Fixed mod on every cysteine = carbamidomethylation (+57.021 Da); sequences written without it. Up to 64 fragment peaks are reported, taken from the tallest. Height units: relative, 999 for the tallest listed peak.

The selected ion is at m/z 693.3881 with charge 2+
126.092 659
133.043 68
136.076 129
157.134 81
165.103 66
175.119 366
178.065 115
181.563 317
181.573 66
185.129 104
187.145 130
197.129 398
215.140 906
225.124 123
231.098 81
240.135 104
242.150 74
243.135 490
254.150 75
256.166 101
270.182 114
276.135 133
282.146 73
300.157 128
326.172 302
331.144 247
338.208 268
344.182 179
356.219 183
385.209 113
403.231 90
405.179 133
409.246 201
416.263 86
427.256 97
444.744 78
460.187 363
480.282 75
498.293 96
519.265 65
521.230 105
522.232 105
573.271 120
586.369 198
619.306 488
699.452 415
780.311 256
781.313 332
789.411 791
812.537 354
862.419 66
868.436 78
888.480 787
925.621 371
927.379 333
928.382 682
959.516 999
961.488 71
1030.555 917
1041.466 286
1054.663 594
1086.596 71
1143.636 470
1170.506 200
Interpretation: EILAAVK(+42.01)SEVER
Chance of being right: 99%
Mods: acetylation on K7 | Chemical formula: C60H104N16O21 | Monoisotopic mass: 1384.7562 Da | Precursor mass error: +3.9 ppm | Organism: Saccharomyces cerevisiae | Measured neutral mass: 1384.762 Da
Fragment assignments:
126.092: imm. K(ac)-NH3
157.134: int LA-CO
175.119: y1
185.129: int LA
215.140: a2
225.124: b2-H2O
242.150: int AAV
243.135: b2
256.166: int LAA
270.182: int VK(+42.01)
338.208: b3-H2O
356.219: b3
403.231: y3
409.246: b4-H2O
427.256: b4
444.744: y7++
480.282: b5-H2O
498.293: b5
619.306: y5
789.411: y6
888.480: y7
959.516: y8
1030.555: y9
1143.636: y10
Likely co-fragmented peptide: LTEIFGSDWCR [z=2] - b3 344.182, y3 521.230, y6 780.311, y7 927.379

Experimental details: The sample derives from Saccharomyces cerevisiae. The sample: material: cells; medium: medium lacking leucine and uracil. Peptides were produced with trypsin as the protease. The instrument was Orbitrap Eclipse, and the fragmentation method was HCD.